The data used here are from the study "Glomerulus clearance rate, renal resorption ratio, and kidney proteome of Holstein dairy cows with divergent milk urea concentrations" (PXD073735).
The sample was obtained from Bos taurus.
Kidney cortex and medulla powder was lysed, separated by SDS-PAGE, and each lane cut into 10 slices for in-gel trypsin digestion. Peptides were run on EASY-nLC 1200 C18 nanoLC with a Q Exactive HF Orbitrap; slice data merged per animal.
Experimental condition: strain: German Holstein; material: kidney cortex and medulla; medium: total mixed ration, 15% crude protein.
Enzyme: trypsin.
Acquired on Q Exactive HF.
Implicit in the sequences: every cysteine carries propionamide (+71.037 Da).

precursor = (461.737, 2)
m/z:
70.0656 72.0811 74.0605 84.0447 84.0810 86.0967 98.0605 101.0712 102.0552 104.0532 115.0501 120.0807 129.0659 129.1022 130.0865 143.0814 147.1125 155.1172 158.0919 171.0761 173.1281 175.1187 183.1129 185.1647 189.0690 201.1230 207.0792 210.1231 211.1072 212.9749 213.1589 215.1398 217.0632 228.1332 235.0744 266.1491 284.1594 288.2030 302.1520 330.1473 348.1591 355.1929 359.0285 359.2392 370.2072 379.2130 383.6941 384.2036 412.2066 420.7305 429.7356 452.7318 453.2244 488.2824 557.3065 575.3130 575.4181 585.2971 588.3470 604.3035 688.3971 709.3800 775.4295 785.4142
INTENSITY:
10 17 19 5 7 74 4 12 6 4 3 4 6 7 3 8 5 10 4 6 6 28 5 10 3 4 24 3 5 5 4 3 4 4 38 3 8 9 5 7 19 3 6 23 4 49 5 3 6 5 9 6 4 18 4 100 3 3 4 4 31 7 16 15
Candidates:
* M[Oxidation]SISEALR, probability 0.99
Calculated mass: 921.4590 Da
Matched intensity: 69%
Backbone bonds with an ion: 7 of 7
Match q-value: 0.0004
Source protein: Epiplakin 1 (EPPK1, A0A3Q1LMV9)
Residues: 1584-1591
Labelled peaks:
  84.0447 imm(E-18)
  86.0967 imm(L/I)
  102.0552 imm(E)
  104.0532 imm(M)
  158.0919 y1-17
  171.0761 b2-64
  173.1281 internal SI-28
  175.1187 y1
  183.1129 internal SI-18
  201.1230 internal SI
  207.0792 a2
  217.0632 b2-18
  235.0744 b2
  284.1594 b3-64
  288.2030 y2
  330.1473 b3-18
  348.1591 b3
  359.2392 y3
  379.2130 y7-18^2+
  429.7356 p-64^2+
  452.7318 p-18^2+
  453.2244 p-17^2+
  488.2824 y4
  557.3065 y5-18
  575.3130 y5
  688.3971 y6
  775.4295 y7